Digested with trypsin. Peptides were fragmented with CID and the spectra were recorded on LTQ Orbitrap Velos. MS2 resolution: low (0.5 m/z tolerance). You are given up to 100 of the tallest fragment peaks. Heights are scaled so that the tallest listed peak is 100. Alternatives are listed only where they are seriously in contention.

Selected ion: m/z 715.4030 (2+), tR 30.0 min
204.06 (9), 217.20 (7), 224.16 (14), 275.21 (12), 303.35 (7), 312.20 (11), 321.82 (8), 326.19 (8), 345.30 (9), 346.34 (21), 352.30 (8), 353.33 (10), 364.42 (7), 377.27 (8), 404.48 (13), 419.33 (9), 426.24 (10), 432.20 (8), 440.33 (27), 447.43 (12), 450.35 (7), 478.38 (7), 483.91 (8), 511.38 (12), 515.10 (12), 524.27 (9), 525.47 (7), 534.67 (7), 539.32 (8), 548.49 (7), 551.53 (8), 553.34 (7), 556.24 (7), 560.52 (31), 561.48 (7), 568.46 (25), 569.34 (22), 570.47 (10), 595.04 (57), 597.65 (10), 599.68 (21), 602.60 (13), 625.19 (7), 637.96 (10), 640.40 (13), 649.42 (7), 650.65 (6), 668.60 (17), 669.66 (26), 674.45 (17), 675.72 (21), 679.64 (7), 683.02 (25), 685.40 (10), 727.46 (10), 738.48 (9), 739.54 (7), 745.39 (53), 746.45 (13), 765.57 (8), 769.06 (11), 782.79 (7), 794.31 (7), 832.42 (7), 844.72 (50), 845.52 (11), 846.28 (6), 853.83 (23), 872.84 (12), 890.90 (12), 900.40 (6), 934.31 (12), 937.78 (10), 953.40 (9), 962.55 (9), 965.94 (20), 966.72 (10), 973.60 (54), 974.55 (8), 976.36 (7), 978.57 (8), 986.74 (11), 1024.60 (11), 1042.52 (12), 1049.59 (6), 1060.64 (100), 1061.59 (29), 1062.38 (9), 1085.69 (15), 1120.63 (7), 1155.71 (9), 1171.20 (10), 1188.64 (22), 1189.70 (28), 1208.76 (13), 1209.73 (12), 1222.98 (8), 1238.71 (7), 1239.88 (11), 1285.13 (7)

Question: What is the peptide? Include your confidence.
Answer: QIKSEVANLTAAGK
ID confidence: 99%

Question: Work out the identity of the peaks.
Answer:
- y2 +GK, 204.06
- y3 +A, 275.21
- y4 +A, 346.34
- y5 +T, 447.43
- y6 +L, 560.52
- y7 +N, 674.45
- y8 +A, 745.39
- y9 +V, 844.72
- y10 +E, 973.60
- y11 +S, 1060.64
- y12 +K, 1188.64
- y12²⁺, 595.04
- b6, 685.40
- b11, 1155.71
- y8-H2O, 727.46
- b2-H2O, 224.16
- b3-H2O, 352.30
- b3-NH3, 353.33
- b4-NH3, 440.33
- b5-H2O, 568.46
- b7-H2O, 738.48
- b12-H2O, 1208.76
- y6 13C, 561.48
- y8 13C, 746.45
- y9 13C, 845.52
- y10 13C, 974.55
- y11 13C, 1061.59

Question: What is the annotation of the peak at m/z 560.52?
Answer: Peak m/z 560.52 -> y6: the last 6 residues (LTAAGK), charge 1+.